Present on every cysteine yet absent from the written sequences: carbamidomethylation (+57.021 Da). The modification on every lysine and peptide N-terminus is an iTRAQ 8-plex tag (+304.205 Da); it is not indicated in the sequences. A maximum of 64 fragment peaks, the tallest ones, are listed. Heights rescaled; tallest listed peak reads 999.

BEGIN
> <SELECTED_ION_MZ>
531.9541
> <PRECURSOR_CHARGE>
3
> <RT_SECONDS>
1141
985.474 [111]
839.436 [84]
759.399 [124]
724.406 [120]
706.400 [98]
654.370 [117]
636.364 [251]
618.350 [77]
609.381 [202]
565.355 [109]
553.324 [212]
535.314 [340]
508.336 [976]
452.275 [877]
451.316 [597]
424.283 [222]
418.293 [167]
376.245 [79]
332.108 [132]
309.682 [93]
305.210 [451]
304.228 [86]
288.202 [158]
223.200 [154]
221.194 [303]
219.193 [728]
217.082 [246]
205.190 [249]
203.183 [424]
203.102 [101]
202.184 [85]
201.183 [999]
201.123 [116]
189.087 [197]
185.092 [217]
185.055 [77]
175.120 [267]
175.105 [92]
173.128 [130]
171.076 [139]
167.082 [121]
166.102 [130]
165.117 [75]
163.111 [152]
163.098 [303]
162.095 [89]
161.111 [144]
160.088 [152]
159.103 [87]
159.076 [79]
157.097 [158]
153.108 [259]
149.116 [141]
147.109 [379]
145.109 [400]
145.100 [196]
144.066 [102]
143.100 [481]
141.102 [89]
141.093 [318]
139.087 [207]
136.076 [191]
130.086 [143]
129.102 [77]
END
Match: FTTTDDTGK
Reliability: firm, 99%
Calculated mass: 1592.8507 Da
Intensity explained: 33%
Cleavages seen: 8 of 8
Observed mass: 1592.840 Da
Explained peaks:
mz,ion
451.316,y1
508.336,y2
609.381,y3
724.406,y4
839.436,y5
452.275,b1
553.324,b2
654.370,b3
985.474,b6
706.400,y4-H2O
535.314,b2-H2O
636.364,b3-H2O
424.283,a1
332.108,int TDD
305.210,intact tag

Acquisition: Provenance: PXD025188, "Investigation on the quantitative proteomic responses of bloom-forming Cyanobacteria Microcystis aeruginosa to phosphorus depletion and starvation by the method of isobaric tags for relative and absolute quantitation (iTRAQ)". Taxon: Microcystis aeruginosa. The sample: strain: FACHB-905; material: cells; medium: BG-11 with varied phosphorus; time: 7 days; mixed conditions: phosphorus 5.4 mg/L (2 replicates), 0.054 mg/L (3 replicates), 0 mg/L (3 replicates); fraction: SCX fraction 7. Peptides were produced with trypsin as the protease. MS/MS on Q Exactive HF, fragmentation by HCD.